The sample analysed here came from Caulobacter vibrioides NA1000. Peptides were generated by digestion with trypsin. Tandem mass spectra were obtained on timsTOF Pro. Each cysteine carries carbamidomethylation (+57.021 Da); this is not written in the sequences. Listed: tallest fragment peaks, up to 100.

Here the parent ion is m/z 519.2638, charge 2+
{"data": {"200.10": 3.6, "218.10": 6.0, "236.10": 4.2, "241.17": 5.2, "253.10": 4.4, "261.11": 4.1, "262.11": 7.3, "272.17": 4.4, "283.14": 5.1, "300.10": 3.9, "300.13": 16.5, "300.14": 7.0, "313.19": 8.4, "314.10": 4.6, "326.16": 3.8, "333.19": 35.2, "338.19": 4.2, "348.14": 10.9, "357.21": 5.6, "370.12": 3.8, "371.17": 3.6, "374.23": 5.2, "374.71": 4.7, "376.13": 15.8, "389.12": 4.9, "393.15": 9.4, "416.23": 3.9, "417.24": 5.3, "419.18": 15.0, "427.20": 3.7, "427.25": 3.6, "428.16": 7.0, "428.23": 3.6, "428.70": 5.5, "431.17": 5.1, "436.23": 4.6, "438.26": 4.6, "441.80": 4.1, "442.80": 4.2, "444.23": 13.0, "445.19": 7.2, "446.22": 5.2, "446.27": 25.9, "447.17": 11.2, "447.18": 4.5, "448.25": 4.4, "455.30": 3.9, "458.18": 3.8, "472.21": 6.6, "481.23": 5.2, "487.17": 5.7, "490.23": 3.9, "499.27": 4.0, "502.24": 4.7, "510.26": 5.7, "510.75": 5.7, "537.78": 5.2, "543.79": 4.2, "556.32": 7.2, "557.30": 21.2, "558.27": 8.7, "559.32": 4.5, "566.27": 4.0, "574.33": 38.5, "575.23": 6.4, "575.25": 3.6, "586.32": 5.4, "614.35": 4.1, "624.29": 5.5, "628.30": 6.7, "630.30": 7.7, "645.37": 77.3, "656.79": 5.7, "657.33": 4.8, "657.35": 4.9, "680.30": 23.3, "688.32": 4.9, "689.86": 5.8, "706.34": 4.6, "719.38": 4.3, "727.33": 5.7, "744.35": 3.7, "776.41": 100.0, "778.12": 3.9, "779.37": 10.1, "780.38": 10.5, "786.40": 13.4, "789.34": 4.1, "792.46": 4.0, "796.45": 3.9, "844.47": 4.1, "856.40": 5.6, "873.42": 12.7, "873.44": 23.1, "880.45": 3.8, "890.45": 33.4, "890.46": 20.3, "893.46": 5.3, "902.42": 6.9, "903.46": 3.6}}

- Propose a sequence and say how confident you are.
  #1 FNMAQLWK	99%

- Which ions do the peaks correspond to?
  int. AQ 200.10, b2 262.11, y2 333.19, b3-NH3 376.13, int. QLW 428.23, y3 446.27, b4-NH3 447.17, int. AQLW 499.27, parent-H2O++ 510.26, parent-NH3++ 510.75, y4-H2O 556.32, y4-NH3 557.30, y4 574.33, y5 645.37, b6-NH3 688.32, y6 776.41, y7 890.45